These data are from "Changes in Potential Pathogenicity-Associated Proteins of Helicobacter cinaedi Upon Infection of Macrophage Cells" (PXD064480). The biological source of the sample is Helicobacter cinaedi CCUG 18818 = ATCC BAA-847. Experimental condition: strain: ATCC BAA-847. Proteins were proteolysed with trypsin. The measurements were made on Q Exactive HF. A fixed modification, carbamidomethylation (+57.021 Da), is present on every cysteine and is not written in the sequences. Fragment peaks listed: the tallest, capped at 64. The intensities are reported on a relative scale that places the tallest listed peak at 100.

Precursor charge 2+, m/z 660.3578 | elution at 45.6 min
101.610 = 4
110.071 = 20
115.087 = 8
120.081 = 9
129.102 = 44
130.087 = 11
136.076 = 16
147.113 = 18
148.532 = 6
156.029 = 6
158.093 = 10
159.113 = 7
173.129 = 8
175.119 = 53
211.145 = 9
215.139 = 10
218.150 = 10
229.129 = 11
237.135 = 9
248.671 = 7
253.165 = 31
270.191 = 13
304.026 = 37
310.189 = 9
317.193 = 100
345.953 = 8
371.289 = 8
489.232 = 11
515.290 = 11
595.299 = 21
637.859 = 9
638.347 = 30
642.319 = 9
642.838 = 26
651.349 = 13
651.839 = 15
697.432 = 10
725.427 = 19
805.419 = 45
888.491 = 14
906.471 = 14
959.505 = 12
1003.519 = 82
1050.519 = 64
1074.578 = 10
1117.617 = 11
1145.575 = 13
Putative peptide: LRGSTPLYDAAR (high, 99%)
Modified residues: none
Theoretical neutral mass: 1318.6993 Da
Mass error: +1.3 ppm
Explained intensity: 63%
Cleavages seen: 7 of 11
Source protein: Ankyrin repeat protein (HCBAA847_0697, A0AAI8QGN2)
Protein positions: 48-59
Taxon: Helicobacter cinaedi
Observed mass: 1318.701 Da
Peak labels: 136.076: imm Y | 158.093: y1-NH3+ | 175.119: y1+ | 211.145: int(PL) | 229.129: y2-NH3+ | 253.165: b2-NH3+ | 270.191: b2+ | 310.189: b3-NH3+ | 317.193: y3+ | 489.232: int(PLYD) | 515.290: b5+ | 595.299: y11-NH3++ | 651.349: prec-H2O++ | 651.839: prec-NH3++ | 697.432: a7+ | 725.427: b7+ | 805.419: y7+ | 888.491: b8+ | 906.471: y8+ | 1003.519: b9+ | 1050.519: y10+ | 1145.575: b11+